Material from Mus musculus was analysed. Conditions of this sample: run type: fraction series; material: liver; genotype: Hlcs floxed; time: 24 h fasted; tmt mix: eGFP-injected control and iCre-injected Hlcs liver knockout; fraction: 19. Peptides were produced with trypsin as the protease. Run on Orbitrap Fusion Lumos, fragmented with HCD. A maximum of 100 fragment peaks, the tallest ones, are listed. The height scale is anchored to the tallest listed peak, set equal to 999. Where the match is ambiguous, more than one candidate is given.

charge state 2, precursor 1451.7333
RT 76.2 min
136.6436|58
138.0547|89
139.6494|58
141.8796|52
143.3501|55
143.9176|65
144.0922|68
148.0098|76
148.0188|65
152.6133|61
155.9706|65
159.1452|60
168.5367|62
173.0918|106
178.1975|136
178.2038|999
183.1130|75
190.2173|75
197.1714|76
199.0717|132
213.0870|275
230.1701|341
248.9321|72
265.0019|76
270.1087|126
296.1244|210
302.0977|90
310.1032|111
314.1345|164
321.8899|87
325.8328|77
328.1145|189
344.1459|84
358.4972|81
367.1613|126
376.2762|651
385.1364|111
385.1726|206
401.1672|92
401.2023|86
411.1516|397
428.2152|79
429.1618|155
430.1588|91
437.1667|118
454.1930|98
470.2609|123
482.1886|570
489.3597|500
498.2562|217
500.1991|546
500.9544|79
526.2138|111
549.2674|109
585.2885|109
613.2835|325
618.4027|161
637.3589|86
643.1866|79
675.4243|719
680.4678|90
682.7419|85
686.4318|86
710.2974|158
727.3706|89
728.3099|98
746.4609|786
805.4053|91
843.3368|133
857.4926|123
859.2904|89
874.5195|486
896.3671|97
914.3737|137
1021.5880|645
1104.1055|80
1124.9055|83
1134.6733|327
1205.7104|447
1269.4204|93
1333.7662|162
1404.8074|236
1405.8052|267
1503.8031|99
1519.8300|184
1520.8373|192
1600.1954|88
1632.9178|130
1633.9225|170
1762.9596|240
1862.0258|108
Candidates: {"DPDTAIDDAQVELDAQALFQAGELK(tmt)": "99%"}
Mods: a TMT 6/10/11-plex tag on K25 | Calculated monoisotopic mass: 2901.4447 Da | Precursor error: +2.5 ppm | Share of listed intensity explained: 69% | Bonds covered: 21 of 24 | Source protein: Annexin A5 (Anxa5, P48036) | Location: 160-184
Peaks accounted for: 746.4609 [y5] | 675.4243 [y4] | 376.2762 [y1] | 1021.5880 [y7] | 482.1886 [b5-H2O] | 500.1991 [b5] | 489.3597 [y2] | 874.5195 [y6] | 1205.7104 [y9] | 411.1516 [b4-H2O] | 230.1701 [whole tag] | 1134.6733 [y8] | 613.2835 [b6] | 213.0870 [b2] | 1405.8052 [y11 iso1] | 1404.8074 [y11] | 498.2562 [internal-PDTAI] | 296.1244 [internal-PDT-H2O] | 385.1726 [internal-PDTA] | 1520.8373 [y12 iso1] | 328.1145 [b3] | 1519.8300 [y12] | 1633.9225 [y13 iso1] | 314.1345 [internal-PDT] | 1333.7662 [y10] | 618.4027 [y3] | 710.2974 [b7-H2O] | 429.1618 [b4] | 914.3737 [b9] | 843.3368 [b8] | 1632.9178 [y13] | 857.4926 [y6-NH3] | 470.2609 [internal-QVEL] | 310.1032 [b3-H2O] | 585.2885 [a6] | 173.0918 [internal-TA] | 728.3099 [b7] | 896.3671 [b9-H2O] | 401.1672 [a4] | 430.1588 [internal-DDAQ] | 302.0977 [internal-DDA] | 401.2023 [internal-DTAI] | 344.1459 [internal-IDD] | 428.2152 [internal-AQVE]